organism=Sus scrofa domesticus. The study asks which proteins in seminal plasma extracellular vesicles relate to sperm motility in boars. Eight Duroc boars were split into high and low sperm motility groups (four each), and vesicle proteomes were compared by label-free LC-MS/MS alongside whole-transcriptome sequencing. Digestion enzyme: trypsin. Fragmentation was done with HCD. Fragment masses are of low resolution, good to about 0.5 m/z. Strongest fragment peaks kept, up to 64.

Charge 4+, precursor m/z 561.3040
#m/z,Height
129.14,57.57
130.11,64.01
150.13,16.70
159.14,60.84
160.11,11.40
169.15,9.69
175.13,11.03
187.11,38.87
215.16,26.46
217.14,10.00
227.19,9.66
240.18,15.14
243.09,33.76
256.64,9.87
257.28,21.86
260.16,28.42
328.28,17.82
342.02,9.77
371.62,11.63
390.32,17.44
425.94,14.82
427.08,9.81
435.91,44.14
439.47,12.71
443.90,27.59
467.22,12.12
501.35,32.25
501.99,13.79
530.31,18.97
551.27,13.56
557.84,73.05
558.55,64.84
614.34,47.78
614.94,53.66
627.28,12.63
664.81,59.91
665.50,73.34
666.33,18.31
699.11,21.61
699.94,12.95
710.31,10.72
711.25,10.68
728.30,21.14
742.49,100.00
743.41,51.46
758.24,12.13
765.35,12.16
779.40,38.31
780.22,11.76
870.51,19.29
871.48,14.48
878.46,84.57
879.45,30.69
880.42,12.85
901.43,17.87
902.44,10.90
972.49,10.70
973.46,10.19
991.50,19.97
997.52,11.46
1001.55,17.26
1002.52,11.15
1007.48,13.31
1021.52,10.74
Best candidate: (pyro)-QKNLC(cam)TWTILMKPDQKVR (firm)
Chemical formula: C99H164N28O27S2 | Theoretical neutral mass: 2241.1762 Da | Matched intensity: 40% | Cleavages seen: 12 of 17 | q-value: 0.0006 | Observed mass: 2241.187 Da | Stretches of unproven order: Q1-K2, N3-L4, P13-D14, Q15-V17
Marked peaks: 175.13 y1; 530.31 y4; 742.49 y6; 870.51 y7; 435.91 y7^2; 1001.55 y8; 557.84 y9^2; 614.34 y10^2; 664.81 y11^2; 443.90 y11^3; 758.24 y12^2; 240.18 b2; 467.22 b4; 627.28 b5; 728.30 b6; 710.31 b6-18; 997.52 b8-18; 501.35 y8^2 or b12^3; 159.14 imm. W; 743.41 y6 isotope; 1002.52 y8 isotope